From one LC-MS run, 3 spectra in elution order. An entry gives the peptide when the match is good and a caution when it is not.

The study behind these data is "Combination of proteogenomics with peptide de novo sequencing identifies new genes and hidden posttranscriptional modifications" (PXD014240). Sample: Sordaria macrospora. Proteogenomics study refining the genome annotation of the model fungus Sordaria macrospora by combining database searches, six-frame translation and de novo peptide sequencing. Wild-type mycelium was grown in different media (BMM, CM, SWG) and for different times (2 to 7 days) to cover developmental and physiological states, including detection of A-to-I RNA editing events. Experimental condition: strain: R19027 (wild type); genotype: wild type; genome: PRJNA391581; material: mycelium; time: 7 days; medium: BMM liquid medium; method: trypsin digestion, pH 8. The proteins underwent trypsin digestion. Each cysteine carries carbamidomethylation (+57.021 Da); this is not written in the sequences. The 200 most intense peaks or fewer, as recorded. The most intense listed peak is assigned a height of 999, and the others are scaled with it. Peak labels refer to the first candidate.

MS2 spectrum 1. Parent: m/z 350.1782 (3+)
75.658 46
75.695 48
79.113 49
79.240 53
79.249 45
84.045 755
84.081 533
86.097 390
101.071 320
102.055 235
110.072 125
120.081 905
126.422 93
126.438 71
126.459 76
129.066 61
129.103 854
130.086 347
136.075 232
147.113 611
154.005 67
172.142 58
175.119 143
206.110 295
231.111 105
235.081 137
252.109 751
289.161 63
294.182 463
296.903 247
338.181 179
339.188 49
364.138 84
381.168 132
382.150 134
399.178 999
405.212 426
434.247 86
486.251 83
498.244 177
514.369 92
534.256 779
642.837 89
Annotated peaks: nothing assigned
Candidate peptides: unidentified

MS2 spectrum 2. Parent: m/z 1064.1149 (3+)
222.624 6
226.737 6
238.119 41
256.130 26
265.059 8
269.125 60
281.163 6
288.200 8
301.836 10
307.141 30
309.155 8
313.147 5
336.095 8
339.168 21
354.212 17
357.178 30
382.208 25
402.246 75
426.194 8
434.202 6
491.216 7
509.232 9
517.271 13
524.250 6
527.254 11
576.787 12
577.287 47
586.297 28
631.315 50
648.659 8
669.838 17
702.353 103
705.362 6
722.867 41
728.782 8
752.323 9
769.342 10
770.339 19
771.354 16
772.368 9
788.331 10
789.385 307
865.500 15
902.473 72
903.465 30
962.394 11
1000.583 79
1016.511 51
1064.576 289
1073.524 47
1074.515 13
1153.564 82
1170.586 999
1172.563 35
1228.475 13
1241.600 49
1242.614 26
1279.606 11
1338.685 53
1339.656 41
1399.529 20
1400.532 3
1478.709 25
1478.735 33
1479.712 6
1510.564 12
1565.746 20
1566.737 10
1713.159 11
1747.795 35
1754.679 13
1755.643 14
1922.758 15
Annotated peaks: nothing assigned
Candidate peptides: no reliable match

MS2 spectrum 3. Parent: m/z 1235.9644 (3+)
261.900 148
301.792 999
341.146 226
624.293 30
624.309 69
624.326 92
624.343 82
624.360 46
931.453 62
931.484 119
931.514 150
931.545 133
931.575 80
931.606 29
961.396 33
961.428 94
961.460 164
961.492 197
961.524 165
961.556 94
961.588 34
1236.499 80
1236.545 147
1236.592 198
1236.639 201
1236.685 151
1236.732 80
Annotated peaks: nothing assigned
Candidate peptides: none found